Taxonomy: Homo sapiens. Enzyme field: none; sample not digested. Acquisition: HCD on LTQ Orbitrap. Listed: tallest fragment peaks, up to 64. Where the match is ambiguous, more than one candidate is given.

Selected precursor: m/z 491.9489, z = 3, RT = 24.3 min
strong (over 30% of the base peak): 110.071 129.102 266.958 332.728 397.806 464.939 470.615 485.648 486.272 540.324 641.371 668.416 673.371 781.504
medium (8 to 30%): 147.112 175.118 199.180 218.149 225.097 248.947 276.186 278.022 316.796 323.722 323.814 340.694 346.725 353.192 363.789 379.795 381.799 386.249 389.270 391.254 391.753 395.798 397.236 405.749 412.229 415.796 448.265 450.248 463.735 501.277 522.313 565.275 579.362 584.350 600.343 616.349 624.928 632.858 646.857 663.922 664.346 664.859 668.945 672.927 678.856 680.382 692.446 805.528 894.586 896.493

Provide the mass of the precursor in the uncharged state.
(m/z − 1.00728) × 3 = 1472.825 Da.

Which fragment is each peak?
y1 (175.118) | y3 (450.248) | y4 (565.275) | y5 (664.346) | y10(2+) (616.349) | y11(2+) (673.371) | b7(2+) (405.749) | y3-CH4SO (386.249) | y4-CH4SO (501.277) | y5-CH4SO (600.343) | y10-CH4SO(2+) (584.350) | y11-CH4SO(2+) (641.371) | y11-NH3(2+) (664.859) | b6-NH3 (680.382) | b6-NH3(2+) (340.694) | b7-NH3(2+) (397.236) | parent-CH4SO(3+) (470.615) | parent-NH3(3+) (486.272)

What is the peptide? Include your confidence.
KNVRAQLVDM(ox)KR, 99%
Likely also present: HSKIIIIKKGHAK (3+, m/z 491.65): y1 (147.112) | y2 (218.149) | b2 (225.097) | b3 (353.192) | y4 (412.229) | y5 (540.324) | b5 (579.362) | y6 (668.416) | b6 (692.446) | y7 (781.504) | b7 (805.528) | y8 (894.586)